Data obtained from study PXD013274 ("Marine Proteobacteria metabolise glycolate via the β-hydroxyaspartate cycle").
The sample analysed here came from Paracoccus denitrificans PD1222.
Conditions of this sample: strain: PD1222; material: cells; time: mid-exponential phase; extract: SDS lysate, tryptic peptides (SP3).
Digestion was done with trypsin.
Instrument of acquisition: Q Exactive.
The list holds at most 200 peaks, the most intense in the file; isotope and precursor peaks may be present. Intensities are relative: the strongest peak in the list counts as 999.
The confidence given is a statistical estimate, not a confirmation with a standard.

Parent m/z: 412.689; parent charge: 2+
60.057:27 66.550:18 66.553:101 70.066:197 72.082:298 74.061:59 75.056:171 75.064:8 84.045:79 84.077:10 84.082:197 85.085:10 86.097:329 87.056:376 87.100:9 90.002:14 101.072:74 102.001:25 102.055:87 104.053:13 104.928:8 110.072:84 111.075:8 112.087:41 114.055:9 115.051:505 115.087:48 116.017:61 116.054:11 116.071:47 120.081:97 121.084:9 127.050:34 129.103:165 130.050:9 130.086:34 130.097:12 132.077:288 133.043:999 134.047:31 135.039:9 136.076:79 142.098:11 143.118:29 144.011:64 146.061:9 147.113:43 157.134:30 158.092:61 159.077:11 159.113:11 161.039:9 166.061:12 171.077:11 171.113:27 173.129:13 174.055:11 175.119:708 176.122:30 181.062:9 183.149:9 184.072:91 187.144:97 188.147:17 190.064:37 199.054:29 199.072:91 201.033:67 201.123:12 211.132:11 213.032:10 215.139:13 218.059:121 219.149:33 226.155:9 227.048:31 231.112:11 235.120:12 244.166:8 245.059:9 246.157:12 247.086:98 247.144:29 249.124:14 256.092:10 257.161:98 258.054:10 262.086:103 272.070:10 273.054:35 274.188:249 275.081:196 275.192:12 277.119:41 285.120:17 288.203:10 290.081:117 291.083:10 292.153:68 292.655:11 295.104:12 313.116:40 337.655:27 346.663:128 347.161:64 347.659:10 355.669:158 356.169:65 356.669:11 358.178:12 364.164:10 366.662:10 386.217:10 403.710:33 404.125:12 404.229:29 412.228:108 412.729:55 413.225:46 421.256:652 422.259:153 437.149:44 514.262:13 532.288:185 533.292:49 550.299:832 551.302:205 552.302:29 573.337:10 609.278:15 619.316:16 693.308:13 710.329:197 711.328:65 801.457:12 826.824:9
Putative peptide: GGC[+57.0215]EFVR
Probability correct: 0.99
Modifications: carbamidomethylation on C3
Elemental formula: C34H53N11O11S
Monoisotopic mass: 823.3647 Da
Explained intensity: 67%
Bonds covered: 5 of 6
Source protein: Inosine-5'-monophosphate dehydrogenase (guaB, A1AZL0)
Residues: 450-456
Organism: Paracoccus denitrificans
Order not fixed by the main ion series: none
Assigned peaks:
Imm-V	72.082
Imm-E-18	84.045
a2	87.056
Imm-E	102.055
Imm-R-17	112.087
b2	115.051
b2 13C	116.054
Imm-F	120.081
Imm-F 13C	121.084
Imm-C(cam)	133.043
Imm-C(cam) 13C	134.047
y1-17	158.092
y1	175.119
y1 13C	176.122
internal-GC[+57.0215]-28	190.064
internal-GC[+57.0215]	218.059
internal-FV-28	219.149
a3	247.086
internal-FV	247.144
internal-EF-28	249.124
y2-17	257.161
internal-C[+57.0215]E-28	262.086
internal-C[+57.0215]E-18	272.070
y2	274.188
b3	275.081
y2 13C	275.192
internal-EF	277.119
internal-C[+57.0215]E	290.081
internal-C[+57.0215]E 13C	291.083
y5-18^2	346.663
y5^2	355.669
y5^2 13C	356.169
y5^2 13C2	356.669
b4	404.125
y3-17	404.229
y3	421.256
y3 13C	422.259
internal-C[+57.0215]EF	437.149
y4-18	532.288
y4-18 13C	533.292
y4	550.299
y4 13C	551.302
y4 13C2	552.302
y5-17	693.308
y5	710.329
y5 13C	711.328